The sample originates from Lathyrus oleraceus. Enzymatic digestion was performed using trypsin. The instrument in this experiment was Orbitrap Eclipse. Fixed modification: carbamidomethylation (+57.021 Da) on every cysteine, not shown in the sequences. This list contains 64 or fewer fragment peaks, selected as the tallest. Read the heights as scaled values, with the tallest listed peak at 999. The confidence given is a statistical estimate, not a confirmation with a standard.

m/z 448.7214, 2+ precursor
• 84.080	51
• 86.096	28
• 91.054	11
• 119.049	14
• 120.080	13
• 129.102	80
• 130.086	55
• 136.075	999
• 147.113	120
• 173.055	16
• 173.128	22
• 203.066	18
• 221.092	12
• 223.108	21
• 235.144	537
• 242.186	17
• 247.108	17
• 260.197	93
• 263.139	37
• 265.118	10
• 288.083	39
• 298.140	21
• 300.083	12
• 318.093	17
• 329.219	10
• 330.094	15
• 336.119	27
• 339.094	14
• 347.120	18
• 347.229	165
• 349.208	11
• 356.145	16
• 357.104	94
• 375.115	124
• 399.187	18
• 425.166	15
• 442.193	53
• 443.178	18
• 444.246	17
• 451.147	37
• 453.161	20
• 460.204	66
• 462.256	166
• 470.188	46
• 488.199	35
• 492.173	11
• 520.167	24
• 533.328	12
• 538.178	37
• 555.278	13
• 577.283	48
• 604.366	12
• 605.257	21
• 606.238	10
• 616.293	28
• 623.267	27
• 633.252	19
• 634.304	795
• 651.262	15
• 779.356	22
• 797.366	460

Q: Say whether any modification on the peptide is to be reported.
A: None.

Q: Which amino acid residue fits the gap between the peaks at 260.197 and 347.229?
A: The gap is 87.032, which matches serine (S), residue mass 87.032.

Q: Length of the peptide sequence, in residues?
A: The peptide has 8 residues.

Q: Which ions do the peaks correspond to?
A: K-NH3 immonium at 84.080 | L/I immonium at 86.096 | y1-H2O at 129.102 | y1-NH3 at 130.086 | Y immonium at 136.075 | y1 at 147.113 | internal GD at 173.055 | internal DS at 203.066 | internal YG at 221.092 | a2 at 235.144 | y2-H2O at 242.186 | y2 at 260.197 | b2 at 263.139 | internal GDD at 288.083 | internal DDS-H2O at 300.083 | internal DDS at 318.093 | y3-H2O at 329.219 | internal YGD at 336.119 | y3 at 347.229 | internal GDDS at 375.115 | y7 2+ at 399.187 | y4-H2O at 444.246 | internal YGDD at 451.147 | y4 at 462.256 | y5 at 577.283 | y6-H2O at 616.293 | y6 at 634.304 | y7-H2O at 779.356 | y7 at 797.366

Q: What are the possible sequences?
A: VYGDDSLK
Estimated confidence: 0.99